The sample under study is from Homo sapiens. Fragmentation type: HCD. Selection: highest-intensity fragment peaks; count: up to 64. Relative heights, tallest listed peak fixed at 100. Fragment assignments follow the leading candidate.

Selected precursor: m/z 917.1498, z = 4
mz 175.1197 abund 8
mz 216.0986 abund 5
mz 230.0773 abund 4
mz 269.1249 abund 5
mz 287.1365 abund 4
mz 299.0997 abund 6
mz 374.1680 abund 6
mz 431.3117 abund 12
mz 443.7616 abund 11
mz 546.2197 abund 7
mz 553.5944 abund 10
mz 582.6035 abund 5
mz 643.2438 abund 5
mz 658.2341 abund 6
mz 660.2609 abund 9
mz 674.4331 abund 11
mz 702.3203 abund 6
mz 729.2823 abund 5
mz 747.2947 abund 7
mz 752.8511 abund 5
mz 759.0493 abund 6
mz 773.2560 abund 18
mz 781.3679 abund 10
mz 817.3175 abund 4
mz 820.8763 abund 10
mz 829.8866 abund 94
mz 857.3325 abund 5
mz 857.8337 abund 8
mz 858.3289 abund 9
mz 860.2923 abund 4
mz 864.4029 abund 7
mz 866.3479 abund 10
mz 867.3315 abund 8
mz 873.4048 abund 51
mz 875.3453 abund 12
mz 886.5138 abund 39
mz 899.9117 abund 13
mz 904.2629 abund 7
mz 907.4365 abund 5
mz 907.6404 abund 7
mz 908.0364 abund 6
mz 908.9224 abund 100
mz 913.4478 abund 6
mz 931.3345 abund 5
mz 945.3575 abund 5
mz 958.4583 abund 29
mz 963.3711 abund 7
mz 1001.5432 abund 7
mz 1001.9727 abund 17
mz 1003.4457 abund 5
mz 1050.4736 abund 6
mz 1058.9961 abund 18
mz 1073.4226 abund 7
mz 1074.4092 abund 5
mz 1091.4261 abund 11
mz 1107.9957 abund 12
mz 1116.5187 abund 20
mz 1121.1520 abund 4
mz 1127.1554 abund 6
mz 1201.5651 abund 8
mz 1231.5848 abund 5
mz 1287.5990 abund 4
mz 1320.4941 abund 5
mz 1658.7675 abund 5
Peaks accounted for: y1 175.1197; y3 431.3117; y5 674.4331; y7 886.5138; y7(2+) 443.7616; y8 1001.5432; y12(2+) 702.3203; y13(2+) 752.8511; y14(2+) 781.3679; y15 1658.7675; y15(2+) 829.8866; y15(3+) 553.5944; y16(2+) 873.4048; y16(3+) 582.6035; y17(2+) 908.9224; y18(2+) 958.4583; y19(2+) 1001.9727; y20(2+) 1058.9961; y21(2+) 1116.5187; y23(2+) 1201.5651; b3 287.1365; b4 374.1680; b6 546.2197; b7 660.2609; b8 747.2947; b10 963.3711; b11 1091.4261; b14 1320.4941; y15-H2O(2+) 820.8763; y16-H2O(2+) 864.4029; y17-H2O(2+) 899.9117; y20-NH3(2+) 1050.4736; y21-NH3(2+) 1107.9957; b3-H2O 269.1249; b8-H2O 729.2823; b10-H2O 945.3575; b11-H2O 1073.4226; b11-NH3 1074.4092; internal SQ 216.0986; internal DN 230.0773
Peptide: ASQSGDNSSEQGDGLDNSVASPGTGDDDDPDKDKKR via the M+1 peak
Assignment confidence: 0.90
PTMs: none
Elemental formula: C142H226N46O68
Matched intensity: 79%
Backbone bonds with an ion: 24 of 35
Source protein: Homeobox protein Meis2 (MEIS2, O14770)